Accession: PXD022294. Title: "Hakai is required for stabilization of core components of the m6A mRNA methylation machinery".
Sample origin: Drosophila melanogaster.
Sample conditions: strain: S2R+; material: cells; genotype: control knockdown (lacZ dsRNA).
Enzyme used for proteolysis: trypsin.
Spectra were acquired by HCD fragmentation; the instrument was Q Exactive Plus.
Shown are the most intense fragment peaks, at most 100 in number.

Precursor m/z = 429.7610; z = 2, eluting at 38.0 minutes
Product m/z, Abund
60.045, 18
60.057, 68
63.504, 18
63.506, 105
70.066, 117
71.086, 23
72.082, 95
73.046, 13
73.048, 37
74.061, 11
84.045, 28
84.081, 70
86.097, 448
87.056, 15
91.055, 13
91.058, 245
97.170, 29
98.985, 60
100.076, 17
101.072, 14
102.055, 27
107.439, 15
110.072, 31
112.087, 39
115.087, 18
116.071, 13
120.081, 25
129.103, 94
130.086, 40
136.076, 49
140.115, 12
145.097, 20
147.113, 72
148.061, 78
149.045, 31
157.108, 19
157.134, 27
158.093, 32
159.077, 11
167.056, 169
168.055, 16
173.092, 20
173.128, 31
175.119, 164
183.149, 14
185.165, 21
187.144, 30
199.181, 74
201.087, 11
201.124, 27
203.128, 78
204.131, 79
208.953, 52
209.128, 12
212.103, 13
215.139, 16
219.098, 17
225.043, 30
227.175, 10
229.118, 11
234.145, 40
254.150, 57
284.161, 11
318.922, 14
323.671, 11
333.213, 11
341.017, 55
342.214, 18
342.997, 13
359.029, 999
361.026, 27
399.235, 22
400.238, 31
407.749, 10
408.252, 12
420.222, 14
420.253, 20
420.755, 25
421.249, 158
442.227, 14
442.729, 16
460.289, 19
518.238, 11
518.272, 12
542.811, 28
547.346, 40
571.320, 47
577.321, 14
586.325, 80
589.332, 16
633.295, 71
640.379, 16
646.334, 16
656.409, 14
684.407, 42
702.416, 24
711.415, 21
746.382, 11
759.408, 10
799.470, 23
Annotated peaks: 175.119 y1 +R | 460.289 y4 +TAL | 589.332 y5 +E | 702.416 y6 +L | 399.235 b3 +RLE | 571.320 b5 +TA | 684.407 b6 +L | 157.108 y1-H2O | 158.093 y1-NH3 | 342.214 y3-NH3 | 656.409 a6 | 420.755 precursor-H2O 2+ | 421.249 precursor-NH3 2+ | 74.061 Imm-T | 84.045 Imm-E-H2O | 86.097 Imm-L/I | 102.055 Imm-E | 112.087 Imm-R-NH3
Putative IDs:
- RLETALR (0.98)
Modifications: none
Chemical formula: C36H67N13O11
Monoisotopic mass: 857.5083 Da
Mass error: -1.0 ppm
Intensity explained: 23%
Backbone bonds with an ion: 5 of 6
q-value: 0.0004
Residues the ladder does not order: T4-A5